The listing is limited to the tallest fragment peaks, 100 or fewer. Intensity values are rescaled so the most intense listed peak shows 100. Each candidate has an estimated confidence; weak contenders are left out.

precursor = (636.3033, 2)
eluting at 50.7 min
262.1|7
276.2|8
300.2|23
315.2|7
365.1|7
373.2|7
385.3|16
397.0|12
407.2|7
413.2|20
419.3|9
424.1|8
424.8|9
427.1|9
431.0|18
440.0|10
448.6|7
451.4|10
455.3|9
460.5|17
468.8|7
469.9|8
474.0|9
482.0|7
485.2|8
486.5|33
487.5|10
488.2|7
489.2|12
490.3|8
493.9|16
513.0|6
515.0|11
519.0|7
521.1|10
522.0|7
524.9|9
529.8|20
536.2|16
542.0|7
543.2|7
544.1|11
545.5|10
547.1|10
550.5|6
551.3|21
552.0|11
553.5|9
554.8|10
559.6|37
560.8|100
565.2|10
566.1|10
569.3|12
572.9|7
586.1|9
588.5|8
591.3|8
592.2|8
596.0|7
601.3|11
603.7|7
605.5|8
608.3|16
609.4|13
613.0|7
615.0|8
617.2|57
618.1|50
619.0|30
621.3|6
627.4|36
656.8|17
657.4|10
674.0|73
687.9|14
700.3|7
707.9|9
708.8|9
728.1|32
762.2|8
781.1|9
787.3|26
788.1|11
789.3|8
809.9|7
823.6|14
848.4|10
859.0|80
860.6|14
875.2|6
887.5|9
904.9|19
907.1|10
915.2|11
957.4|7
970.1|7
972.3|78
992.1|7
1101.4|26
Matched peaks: 300.2 -> b3; 365.1 -> y3; 413.2 -> b4; 486.5 -> y8²⁺; 493.9 -> y4; 544.1 -> b5; 551.3 -> y9²⁺; 615.0 -> b6; 627.4 -> parent-H2O²⁺; 728.1 -> y6; 859.0 -> y7; 907.1 -> b8; 972.3 -> y8; 1101.4 -> y9
Suggested sequence: IGEIMAYEMSK
Match probability: 99%
Not ruled out: none
Matched intensity: 26%
Cleavages seen: 7 of 10
Measured neutral mass: 1270.592 Da
Residues whose order the peaks leave open: I1-G2, M9-K11

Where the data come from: The protein sample was treated with trypsin for digestion. Fragmentation by CID; spectra measured on Orbitrap Fusion Lumos. Expect fragment mass errors of up to 0.5 m/z.